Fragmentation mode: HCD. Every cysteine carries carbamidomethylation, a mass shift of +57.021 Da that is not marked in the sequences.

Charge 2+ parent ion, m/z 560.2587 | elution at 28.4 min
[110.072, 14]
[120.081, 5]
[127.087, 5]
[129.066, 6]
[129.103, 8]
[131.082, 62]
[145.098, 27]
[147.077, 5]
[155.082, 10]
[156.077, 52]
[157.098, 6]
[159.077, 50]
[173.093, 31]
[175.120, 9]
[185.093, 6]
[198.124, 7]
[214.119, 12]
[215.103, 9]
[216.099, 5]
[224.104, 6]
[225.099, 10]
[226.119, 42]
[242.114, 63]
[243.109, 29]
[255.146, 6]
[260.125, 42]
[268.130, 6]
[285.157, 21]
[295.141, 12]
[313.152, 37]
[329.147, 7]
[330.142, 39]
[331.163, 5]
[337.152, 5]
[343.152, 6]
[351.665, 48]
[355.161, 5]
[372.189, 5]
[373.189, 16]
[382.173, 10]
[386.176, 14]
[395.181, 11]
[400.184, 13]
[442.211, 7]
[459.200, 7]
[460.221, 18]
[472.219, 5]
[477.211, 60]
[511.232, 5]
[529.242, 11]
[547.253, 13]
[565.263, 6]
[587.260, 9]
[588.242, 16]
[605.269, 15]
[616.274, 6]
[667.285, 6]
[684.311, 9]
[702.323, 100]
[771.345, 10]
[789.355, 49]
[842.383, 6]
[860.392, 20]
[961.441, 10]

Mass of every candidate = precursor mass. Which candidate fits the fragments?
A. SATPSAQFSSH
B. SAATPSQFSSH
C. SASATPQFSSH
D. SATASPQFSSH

The answer is D.

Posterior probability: 0.99
Identified fragments: 110.072 H immonium | 120.081 F immonium | 131.082 a2 | 145.098 int. AT-CO | 155.082 int. AT-H2O | 156.077 y1 | 157.098 int. SP-CO | 159.077 b2 | 173.093 int. AT | 185.093 int. SP | 198.124 int. PQ-CO | 225.099 y2-H2O | 226.119 int. PQ | 242.114 b3-H2O | 243.109 y2 | 260.125 b3 | 313.152 b4-H2O | 330.142 y3 | 331.163 b4 | 343.152 y6-NH3(2+) | 351.665 y6(2+) | 373.189 int. PQF | 386.176 y7-H2O(2+) | 395.181 y7(2+) | 400.184 b5-H2O | 459.200 y4-H2O | 460.221 int. SPQF | 472.219 y9-H2O(2+) | 477.211 y4 | 547.253 int. PQFSS | 587.260 y5-H2O | 588.242 y5-NH3 | 605.269 y5 | 684.311 y6-H2O | 702.323 y6 | 771.345 y7-H2O | 789.355 y7 | 842.383 y8-H2O | 860.392 y8 | 961.441 y9